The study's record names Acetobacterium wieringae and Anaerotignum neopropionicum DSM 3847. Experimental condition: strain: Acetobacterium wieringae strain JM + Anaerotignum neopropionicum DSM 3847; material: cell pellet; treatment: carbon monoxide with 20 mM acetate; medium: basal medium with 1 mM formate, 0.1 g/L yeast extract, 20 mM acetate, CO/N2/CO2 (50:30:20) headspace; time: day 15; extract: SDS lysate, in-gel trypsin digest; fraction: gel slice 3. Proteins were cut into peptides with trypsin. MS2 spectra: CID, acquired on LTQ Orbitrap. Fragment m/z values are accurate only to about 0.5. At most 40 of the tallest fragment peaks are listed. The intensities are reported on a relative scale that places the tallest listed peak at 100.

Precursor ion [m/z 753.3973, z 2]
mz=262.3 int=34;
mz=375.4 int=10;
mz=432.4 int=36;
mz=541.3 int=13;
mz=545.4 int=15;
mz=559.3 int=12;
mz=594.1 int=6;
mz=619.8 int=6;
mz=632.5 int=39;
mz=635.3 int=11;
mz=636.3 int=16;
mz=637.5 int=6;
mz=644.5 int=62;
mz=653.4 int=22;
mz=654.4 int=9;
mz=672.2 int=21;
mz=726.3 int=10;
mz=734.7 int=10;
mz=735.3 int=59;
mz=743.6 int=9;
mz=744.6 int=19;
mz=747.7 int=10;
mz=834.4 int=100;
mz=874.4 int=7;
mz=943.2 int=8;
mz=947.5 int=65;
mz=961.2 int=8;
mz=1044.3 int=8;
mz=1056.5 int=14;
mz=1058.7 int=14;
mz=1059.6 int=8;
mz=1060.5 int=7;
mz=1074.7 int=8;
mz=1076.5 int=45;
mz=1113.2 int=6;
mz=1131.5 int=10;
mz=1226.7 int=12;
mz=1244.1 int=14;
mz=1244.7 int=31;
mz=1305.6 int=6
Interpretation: LSTQEISDSLGISR (99%)
Formula: C62H108N18O25
Precursor mass error: +4.5 ppm
Share of listed intensity explained: 76%
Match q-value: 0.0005
Protein match: HTH-type transcriptional regulator McbR (mcbR_2, A0A136WDC7)
Position in protein: 30-43
Precursor neutral mass: 1504.780 Da
Order not shown by the fragments: L1-S2, T3-Q4, S13-R14
Fragment annotation: y(8) = 834.4, y(9) = 947.5, a(6) or y(12)-H2O 2+ = 644.5, y(10) = 1076.5, y(6) = 632.5, y(4) = 432.4, y(2) = 262.3, b(12) = 1244.7, y(12) 2+ = 653.4, b(6) = 672.2, precursor-H2O 2+ = 744.6, y(5) = 545.4, y(10)-H2O = 1058.7, b(10)-H2O = 1056.5, b(5)-H2O = 541.3, b(12)-H2O = 1226.7, b(5) = 559.3, y(3) = 375.4, b(11) = 1131.5, y(7) = 747.7, b(10) = 1074.7, b(8) = 874.4, y(11)-H2O 2+ = 594.1, y(12) = 1305.6